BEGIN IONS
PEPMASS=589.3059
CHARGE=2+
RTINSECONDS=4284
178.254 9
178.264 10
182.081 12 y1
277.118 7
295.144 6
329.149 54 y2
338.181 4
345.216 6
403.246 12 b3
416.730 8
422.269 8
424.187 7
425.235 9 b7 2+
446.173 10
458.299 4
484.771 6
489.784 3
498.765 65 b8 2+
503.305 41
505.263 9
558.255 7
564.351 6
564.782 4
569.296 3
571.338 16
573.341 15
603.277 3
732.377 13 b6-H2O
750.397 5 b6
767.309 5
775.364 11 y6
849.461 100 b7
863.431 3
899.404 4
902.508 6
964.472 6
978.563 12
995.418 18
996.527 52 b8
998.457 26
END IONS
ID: RVFPYSVFY [almost certain]
Chemical formula: C60H80N12O13 | Monoisotopic mass: 1176.5968 Da | Error: +0.4 ppm | Intensity explained: 55% | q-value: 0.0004 | Taxon: Homo sapiens

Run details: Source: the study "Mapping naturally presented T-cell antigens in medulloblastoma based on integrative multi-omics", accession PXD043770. The biological source of the sample is Homo sapiens. Experimental condition: material: brain tumor tissue; clinical group: medulloblastoma; extract: HLA class I immunoprecipitation (W6/32). The workflow contained no protease digestion step. The mass spectrometer used was Orbitrap Fusion Lumos, with CID as the fragmentation method.